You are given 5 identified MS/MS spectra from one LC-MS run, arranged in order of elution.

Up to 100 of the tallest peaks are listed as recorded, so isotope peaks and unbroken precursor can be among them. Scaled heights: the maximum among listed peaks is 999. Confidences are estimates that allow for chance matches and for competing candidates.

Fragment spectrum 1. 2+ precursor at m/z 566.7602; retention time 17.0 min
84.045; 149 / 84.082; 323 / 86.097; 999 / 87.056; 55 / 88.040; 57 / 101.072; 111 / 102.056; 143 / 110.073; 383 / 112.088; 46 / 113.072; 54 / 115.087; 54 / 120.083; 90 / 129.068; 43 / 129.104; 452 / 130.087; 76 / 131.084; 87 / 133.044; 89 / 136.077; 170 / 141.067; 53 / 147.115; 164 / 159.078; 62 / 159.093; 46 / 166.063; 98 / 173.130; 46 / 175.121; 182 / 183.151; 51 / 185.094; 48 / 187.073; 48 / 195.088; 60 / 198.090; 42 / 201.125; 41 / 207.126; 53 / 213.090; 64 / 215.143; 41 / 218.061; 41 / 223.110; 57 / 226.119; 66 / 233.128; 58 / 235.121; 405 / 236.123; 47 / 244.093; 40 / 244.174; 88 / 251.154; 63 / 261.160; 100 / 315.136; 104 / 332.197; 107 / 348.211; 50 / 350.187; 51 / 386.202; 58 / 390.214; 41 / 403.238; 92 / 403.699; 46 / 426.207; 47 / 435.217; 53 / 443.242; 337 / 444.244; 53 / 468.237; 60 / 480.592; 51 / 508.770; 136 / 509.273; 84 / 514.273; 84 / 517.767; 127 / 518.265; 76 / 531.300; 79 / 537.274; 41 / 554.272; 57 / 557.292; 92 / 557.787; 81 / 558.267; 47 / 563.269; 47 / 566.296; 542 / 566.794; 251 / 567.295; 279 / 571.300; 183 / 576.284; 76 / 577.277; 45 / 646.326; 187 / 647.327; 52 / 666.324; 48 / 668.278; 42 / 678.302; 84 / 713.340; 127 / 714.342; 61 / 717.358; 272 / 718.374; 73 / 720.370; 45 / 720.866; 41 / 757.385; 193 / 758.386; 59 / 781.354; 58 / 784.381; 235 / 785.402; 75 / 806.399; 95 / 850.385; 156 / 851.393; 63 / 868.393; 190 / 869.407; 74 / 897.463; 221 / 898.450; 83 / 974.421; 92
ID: GTGC(+57.02)WQGPNR [strong]
Neutral mass: 1131.506 Da | Order not fixed by the main ion series: G1-T2, G3-C4, G7-N9
Peak identities: y4 (443.242); y6 (757.385); y5 (571.300); y1 (175.121); Q-17 immonium (84.045); Q immonium (101.072); C(cam) immonium (133.044); a2 (131.084); b2 (159.078); y6 iso1 (758.386); y5-17 (554.272); N immonium (87.056); b2-18 (141.067); y4 iso1 (444.244); W immonium (159.093); R-17 immonium (112.088); b3-18 (198.090)

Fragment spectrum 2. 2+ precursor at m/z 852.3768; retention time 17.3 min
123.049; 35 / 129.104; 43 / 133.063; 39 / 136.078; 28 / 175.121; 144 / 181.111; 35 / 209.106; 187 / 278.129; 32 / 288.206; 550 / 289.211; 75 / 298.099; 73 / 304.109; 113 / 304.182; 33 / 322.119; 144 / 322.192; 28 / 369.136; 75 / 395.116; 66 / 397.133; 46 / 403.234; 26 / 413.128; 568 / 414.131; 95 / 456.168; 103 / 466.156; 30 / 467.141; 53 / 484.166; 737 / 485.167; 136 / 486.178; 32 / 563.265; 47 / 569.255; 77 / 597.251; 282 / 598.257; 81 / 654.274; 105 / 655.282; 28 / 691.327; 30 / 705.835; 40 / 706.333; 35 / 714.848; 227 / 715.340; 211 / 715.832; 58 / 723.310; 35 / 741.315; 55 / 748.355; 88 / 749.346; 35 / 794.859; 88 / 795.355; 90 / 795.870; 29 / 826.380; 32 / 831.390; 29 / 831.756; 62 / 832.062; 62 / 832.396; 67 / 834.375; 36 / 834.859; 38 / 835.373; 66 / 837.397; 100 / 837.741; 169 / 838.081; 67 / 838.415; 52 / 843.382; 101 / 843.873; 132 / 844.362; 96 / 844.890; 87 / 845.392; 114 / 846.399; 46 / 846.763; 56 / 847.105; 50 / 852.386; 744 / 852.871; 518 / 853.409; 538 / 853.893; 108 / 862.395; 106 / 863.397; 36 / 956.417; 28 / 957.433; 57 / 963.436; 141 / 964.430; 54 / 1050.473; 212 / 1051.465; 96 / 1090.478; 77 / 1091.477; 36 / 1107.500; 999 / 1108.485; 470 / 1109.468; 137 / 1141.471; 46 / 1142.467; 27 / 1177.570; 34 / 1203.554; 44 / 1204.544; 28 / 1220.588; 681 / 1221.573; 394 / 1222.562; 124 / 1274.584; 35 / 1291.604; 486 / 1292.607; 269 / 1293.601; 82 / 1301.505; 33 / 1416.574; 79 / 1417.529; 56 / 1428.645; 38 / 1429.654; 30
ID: DC(+57.02)HALGSTNGQC(+57.02)DIR [very strong]
Neutral mass: 1702.739 Da | Order not fixed by the main ion series: none
Peak identities: y10 (1107.500); b4 (484.166); y11 (1220.588); b3 (413.128); y2 (288.206); y12 (1291.604); b5 (597.251); y12 iso1 (1292.607); y13(2+) (714.848); y9 (1050.473); int. HA (209.106); y1 (175.121); y8 (963.436); b4 iso1 (485.167); parent-17(2+) (843.873); y7 (862.395); b6 (654.274); a4 (456.168); parent-18(2+) (843.382); b3 iso1 (414.131); y14(2+) iso1 (795.355); y6 (748.355); y14(2+) (794.859); y12 iso2 (1293.601); b5 iso1 (598.257); y10-17 (1090.478); a5 (569.255); y2 iso1 (289.211); int. C(+57.02)HA (369.136); int. C(+57.02)H (298.099); b3-18 (395.116); b7 (741.315); y4 (563.265); b11 (1141.471); y11-17 (1203.554); y13-18(2+) (705.835); y7 iso1 (863.397); y10-17 iso1 (1091.477); y12-17 (1274.584); int. HA-28 (181.111); y13-18(2+) iso1 (706.333); b12 (1301.505); b4-18 (466.156); y5 (691.327); b6 iso1 (655.282); b9 (956.417); int. HAL (322.192); b11 iso1 (1142.467); y3 (403.234)

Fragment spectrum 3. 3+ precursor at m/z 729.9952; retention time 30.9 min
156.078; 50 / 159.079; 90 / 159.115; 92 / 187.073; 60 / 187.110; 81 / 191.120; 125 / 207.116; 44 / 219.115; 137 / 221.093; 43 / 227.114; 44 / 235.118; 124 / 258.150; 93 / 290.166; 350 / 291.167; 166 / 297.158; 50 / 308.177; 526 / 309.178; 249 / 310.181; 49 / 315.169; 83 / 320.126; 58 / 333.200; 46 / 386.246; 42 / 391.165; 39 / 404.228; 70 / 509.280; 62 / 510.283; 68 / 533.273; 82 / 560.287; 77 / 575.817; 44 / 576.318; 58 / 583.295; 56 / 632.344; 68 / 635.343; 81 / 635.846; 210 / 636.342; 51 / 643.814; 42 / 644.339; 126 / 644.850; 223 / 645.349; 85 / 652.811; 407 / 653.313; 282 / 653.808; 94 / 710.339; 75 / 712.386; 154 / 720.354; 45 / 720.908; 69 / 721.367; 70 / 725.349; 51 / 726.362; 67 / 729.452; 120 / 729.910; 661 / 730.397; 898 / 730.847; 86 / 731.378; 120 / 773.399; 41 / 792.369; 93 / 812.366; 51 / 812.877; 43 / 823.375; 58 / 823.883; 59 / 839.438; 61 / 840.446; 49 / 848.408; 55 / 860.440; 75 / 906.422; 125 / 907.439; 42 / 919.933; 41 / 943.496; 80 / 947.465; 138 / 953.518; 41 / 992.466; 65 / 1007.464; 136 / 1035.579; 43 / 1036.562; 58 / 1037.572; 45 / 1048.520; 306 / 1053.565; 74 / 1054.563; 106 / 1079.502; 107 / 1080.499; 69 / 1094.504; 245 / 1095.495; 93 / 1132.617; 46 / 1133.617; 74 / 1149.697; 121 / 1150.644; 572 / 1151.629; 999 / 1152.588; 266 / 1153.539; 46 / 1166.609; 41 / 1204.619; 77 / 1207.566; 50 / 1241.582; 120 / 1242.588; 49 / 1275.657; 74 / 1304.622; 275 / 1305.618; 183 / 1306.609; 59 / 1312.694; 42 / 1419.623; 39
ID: DAYGSAGFDPGASGSQHSYWK [strong]
Neutral mass: 2186.964 Da | Order not fixed by the main ion series: D1-A2, G4-A6, G7-F8, G11-A12, G14-S15, S18-Y19, W20-K21
Peak identities: y12(2+) (652.811); y12(2+) iso1 (653.313); y12 (1304.622); y12 iso1 (1305.618); y9 (1079.502); a2 (159.079); y13(2+) (710.339); y9 iso1 (1080.499); y8 (992.466); b2 (187.073); y4 (583.295); y6 (848.408); y15(2+) (812.366); y11 (1207.566); y2 (333.200); y5 (720.354); y12-18(2+) (643.814); y18(2+) (919.933); y13 (1419.623)

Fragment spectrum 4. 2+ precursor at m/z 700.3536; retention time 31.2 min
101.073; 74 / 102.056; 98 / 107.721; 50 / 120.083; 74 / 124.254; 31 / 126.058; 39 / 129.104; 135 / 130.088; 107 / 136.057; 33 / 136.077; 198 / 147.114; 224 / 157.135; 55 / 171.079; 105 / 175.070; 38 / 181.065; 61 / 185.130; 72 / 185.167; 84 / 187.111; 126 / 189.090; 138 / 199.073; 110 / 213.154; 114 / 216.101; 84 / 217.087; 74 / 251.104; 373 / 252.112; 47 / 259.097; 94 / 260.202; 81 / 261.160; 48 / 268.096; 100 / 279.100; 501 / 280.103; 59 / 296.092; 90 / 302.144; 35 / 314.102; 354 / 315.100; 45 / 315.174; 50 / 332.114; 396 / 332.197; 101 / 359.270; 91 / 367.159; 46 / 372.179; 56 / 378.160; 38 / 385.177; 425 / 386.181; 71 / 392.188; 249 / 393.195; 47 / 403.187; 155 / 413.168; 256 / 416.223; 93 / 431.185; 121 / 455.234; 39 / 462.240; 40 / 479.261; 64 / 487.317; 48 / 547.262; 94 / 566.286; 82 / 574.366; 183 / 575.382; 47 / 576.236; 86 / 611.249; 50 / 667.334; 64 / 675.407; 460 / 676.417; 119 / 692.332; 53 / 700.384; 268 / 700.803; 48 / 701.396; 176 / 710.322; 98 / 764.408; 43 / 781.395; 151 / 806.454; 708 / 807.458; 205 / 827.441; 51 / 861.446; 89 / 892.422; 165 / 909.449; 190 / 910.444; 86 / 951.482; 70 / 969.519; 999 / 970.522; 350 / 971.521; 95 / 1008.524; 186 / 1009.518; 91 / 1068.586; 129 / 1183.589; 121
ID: DYLVQNTSFANK [very strong]
Neutral mass: 1398.693 Da | Order not fixed by the main ion series: D1-Y2
Peak identities: b2 (279.100); a2 (251.104); b3 (392.188); y1 (147.114); Y immonium (136.077); y8 (909.449); y9 (1008.524); y8-17 (892.422); y7 (781.395); y1-18 (129.104); y1-17 (130.088); y3 (332.197); y8 iso1 (910.444); y5 (566.286); Q immonium (101.073); F immonium (120.083); y4 (479.261); y6 (667.334); b2 iso1 (280.103); y3-17 (315.174); y2 (261.160); b3 iso1 (393.195); y4-17 (462.240); y8(2+) (455.234)

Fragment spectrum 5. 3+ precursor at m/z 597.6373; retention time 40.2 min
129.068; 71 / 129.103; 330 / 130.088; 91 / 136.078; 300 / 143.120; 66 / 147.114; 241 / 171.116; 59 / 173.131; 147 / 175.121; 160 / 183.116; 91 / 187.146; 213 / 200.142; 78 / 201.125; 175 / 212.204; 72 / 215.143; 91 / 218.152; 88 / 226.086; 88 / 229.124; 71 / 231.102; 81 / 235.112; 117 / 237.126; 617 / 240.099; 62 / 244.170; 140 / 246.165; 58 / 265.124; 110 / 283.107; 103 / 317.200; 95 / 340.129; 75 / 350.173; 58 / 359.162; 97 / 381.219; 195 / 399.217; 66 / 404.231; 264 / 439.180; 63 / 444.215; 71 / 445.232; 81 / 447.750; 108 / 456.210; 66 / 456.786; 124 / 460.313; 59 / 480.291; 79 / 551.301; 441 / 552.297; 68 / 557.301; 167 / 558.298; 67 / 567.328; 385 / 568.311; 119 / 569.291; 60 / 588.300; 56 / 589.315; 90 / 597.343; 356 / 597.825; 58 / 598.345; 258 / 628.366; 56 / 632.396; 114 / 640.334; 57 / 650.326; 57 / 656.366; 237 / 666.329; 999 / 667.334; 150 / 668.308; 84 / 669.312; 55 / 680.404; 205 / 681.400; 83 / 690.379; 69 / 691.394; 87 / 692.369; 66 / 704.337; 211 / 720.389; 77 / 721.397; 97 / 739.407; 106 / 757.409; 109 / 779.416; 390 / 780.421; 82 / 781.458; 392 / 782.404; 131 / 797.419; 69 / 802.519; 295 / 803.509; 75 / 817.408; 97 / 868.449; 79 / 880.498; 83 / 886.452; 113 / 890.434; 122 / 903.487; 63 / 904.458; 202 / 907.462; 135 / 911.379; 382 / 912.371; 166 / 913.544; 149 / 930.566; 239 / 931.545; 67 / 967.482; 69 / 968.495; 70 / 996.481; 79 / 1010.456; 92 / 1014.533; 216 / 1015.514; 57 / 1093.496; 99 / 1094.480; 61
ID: DWHQTGGEVTISVYAK [very strong]
Neutral mass: 1789.890 Da | Order not fixed by the main ion series: D1-H3, Q4-E8
Peak identities: y7 (781.458); y5 (567.328); b8 (911.379); y1-18 (129.103); Y immonium (136.078); y1 (147.114); y6 (680.404); y3 (381.219); y2-17 (201.125); b10-18 (1093.496); b9 (1010.456); y1-17 (130.088); y2 (218.152); y4 (480.291); y2-18 (200.142); b3 (439.180); b10-17 (1094.480)

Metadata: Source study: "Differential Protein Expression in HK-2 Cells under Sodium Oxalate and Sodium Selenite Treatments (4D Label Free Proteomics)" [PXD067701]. The sample is from Homo sapiens. Experimental condition: strain: HK-2; material: cells. The proteins were cleaved with trypsin. Instrument used: Q Exactive. Fragmentation used: HCD.